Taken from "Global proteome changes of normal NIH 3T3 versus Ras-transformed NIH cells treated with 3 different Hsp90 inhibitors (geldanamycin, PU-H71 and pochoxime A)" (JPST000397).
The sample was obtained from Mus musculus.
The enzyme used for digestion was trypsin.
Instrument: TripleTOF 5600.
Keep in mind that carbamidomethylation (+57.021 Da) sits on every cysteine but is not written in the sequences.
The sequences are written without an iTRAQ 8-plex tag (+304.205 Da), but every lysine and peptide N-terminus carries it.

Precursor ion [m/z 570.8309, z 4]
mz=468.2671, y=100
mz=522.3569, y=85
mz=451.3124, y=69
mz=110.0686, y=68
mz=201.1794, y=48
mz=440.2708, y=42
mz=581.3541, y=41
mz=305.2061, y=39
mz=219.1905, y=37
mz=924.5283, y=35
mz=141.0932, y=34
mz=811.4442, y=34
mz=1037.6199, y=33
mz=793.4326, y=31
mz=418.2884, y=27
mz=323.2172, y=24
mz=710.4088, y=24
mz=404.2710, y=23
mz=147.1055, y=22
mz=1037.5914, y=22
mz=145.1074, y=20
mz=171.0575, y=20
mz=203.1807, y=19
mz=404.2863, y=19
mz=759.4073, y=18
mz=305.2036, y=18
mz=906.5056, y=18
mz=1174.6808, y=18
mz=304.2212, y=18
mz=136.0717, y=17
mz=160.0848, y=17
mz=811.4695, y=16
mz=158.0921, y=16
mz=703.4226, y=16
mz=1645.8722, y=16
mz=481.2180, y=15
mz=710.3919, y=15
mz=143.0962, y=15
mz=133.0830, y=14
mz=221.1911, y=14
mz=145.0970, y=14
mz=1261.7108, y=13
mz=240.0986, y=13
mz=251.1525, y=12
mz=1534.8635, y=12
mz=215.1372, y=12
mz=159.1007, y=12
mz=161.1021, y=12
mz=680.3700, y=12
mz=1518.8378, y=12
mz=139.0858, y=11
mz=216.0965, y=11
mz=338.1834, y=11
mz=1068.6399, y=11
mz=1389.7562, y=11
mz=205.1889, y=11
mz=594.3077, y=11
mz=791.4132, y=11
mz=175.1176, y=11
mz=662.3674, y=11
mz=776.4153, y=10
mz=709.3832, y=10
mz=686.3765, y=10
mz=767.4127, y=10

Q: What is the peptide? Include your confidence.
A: YLETLLHSQQQLAK
Posterior probability: 99%

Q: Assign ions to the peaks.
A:
451.31 y1
522.36 y2
468.27 b1
581.35 b2
710.41 b3
811.44 b4
924.53 b5
1037.62 b6
1174.68 b7
1261.71 b8
1389.76 b9
759.41 b10^2
1645.87 b11
793.43 b4-H2O
686.38 b9-H2O^2
906.51 b13-H2O^2
440.27 a1
215.14 TL internal
216.10 SQ internal
110.07 Imm-H
136.07 Imm-Y